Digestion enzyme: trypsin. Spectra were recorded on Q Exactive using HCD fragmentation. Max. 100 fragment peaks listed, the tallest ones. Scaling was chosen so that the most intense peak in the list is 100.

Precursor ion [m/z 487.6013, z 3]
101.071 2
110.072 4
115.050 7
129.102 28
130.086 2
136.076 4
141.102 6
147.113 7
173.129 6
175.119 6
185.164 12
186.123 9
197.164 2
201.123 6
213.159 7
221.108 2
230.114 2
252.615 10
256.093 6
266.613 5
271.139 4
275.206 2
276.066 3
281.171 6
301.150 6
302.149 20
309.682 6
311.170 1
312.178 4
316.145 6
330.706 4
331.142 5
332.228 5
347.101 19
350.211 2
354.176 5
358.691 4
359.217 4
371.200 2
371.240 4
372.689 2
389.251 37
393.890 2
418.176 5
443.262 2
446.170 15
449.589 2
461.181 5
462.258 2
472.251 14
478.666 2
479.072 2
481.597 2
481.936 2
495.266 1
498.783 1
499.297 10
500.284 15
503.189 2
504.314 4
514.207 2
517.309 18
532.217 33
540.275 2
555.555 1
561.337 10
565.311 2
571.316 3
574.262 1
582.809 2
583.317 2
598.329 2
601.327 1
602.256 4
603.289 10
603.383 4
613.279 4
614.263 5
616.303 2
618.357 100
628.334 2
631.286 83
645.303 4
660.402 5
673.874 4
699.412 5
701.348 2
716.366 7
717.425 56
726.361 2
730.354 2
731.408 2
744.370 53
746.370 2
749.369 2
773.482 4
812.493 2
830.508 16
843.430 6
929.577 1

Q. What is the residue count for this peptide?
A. Number of residues: 12.

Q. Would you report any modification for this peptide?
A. Yes - carbamidomethylation on C4 and a diglycine remnant of ubiquitin on K11.

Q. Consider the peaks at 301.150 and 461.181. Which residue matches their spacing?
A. That is a gap of 160.031, so it matches cysteine (C) with carbamidomethylation (residue mass 160.031).

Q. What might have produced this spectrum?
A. GKDC[+57.0215]AVIVTQK[+114.0429]K, probability 99%

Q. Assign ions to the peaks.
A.
147.113,y1
389.251,y2
517.309,y3
618.357,y4
309.682,y4^2+
717.425,y5
359.217,y5^2+
830.508,y6
929.577,y7
186.123,b2
301.150,b3
461.181,b4
532.217,b5
266.613,b5^2+
631.286,b6
316.145,b6^2+
744.370,b7
372.689,b7^2+
129.102,y1-H2O
130.086,y1-NH3
371.240,y2-H2O
499.297,y3-H2O
500.284,y3-NH3
601.327,y4-NH3
699.412,y5-H2O
350.211,y5-H2O^2+
812.493,y6-H2O
514.207,b5-H2O
613.279,b6-H2O
614.263,b6-NH3
726.361,b7-H2O
603.289,a6
481.597,p-H2O^3+
173.129,internal VT-CO
185.164,internal VI-CO
201.123,internal VT
213.159,internal VI
230.114,internal TQ
276.066,internal DC[+57.0215]
331.142,internal C[+57.0215]AV
347.101,internal DC[+57.0215]A
446.170,internal DC[+57.0215]AV
472.251,internal TQK[+114.0429]
571.316,internal VTQK[+114.0429]
101.071,immonium Q
481.936,p-H2O^3+ 13C

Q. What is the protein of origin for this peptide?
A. Proteasome subunit alpha type-6 (Psma6, Q9QUM9), residues 44 to 55.

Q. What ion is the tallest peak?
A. m/z: 618.357 | Ion: y4 | Description: the last 4 residues (TQKK), charge 1+

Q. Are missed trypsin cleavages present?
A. 1, after K2.

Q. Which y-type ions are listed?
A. y1, y2, y3, y4, y5, y6 and y7.